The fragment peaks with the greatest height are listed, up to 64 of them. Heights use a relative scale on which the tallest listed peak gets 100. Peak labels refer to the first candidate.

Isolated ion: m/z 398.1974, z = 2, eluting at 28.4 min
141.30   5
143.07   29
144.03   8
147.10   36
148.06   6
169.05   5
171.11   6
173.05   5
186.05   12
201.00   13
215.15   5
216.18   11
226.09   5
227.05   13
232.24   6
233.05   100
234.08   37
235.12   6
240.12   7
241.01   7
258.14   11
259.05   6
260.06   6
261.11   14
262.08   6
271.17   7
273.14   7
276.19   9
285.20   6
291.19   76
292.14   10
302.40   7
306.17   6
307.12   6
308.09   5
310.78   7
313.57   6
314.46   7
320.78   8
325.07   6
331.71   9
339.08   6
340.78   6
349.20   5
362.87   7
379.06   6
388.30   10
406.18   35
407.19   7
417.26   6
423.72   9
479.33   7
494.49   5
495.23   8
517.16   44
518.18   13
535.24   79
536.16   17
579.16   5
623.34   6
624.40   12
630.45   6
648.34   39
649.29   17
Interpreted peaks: 147.10 y1, 216.18 y2-H2O, 233.05 a2, 261.11 b2, 273.14 y3-H2O, 291.19 y3, 406.18 y4, 407.19 y4 isotope, 535.24 y5, 536.16 y5 isotope, 648.34 y6, 649.29 b6
Candidate: FLEDGSK
How sure: 99%
Next best: nothing close
Molecular formula: C35H54N8O13
Explained intensity: 49%
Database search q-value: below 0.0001
Source protein: Large ribosomal subunit protein uL24 (rplX, D6GQ61)
Protein positions: 83-89
Taxon: Filifactor alocis
Precursor neutral mass: 794.380 Da

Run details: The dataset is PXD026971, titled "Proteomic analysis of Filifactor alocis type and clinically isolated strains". Sample species: Filifactor alocis. Conditions of this sample: material: cells; medium: fastidious anaerobe agar; time: 3 days; extract: tryptic digest (PreOmics iST). The protease used was trypsin. Instrument: Orbitrap Fusion (fragmentation by HCD). Fragment m/z values are accurate only to about 0.5.